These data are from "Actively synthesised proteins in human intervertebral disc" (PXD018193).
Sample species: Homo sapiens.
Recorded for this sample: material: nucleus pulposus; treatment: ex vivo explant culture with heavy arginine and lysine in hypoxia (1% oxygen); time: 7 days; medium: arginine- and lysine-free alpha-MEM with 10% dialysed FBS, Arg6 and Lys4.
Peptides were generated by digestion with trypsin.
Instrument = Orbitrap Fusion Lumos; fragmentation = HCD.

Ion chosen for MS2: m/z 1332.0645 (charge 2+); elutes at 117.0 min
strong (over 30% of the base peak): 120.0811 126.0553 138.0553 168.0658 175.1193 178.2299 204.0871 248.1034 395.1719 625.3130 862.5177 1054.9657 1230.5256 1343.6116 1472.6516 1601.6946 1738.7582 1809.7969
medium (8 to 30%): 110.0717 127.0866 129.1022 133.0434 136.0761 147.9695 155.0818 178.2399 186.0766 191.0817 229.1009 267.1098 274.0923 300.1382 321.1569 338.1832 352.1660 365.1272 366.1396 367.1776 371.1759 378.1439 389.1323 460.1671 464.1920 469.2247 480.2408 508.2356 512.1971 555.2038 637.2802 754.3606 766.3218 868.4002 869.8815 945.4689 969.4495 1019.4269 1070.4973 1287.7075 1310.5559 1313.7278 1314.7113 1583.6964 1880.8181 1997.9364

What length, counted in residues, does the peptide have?
22 residues long.

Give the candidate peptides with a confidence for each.
[+43.0058]-FGFC[+57.0215]PMAAHEEIC[+57.0215]TTNEGVMYR
Posterior probability: 90%

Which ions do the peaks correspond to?
1230.5256 → y10
1601.6946 → y13
1472.6516 → y12
625.3130 → y5
1738.7582 → y14
120.0811 → imm. F
1054.9657 → y18^2
175.1193 → y1
395.1719 → b3
1343.6116 → y11
248.1034 → b2
1809.7969 → y15
969.4495 → y8
389.1323 → internal C[+57.0215]PM
367.1776 → a3
300.1382 → internal PMA
1070.4973 → y9
469.2247 → y3
133.0434 → imm. C(cam)
371.1759 → internal PMAA
868.4002 → y7
869.8815 → y14^2
365.1272 → internal GFC[+57.0215]
136.0761 → imm. Y
555.2038 → b4
1880.8181 → y16
110.0717 → imm. H
460.1671 → internal C[+57.0215]PMA
229.1009 → internal PM
508.2356 → internal PMAAH
191.0817 → b1
637.2802 → internal PMAAHE
754.3606 → y6
267.1098 → internal HE
1583.6964 → y13-H2O
338.1832 → y2
321.1569 → y2-NH3

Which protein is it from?
Fibronectin (FN1, P02751), residues 458 to 479.

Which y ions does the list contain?
y1, y2, y3, y5, y6, y7, y8, y9, y10, y11, y12, y13, y14, y15, y16 and y18.

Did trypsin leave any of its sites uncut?
No.

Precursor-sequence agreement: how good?
Using the theoretical m/z of 1332.0609, one obtains an error of +2.7 ppm.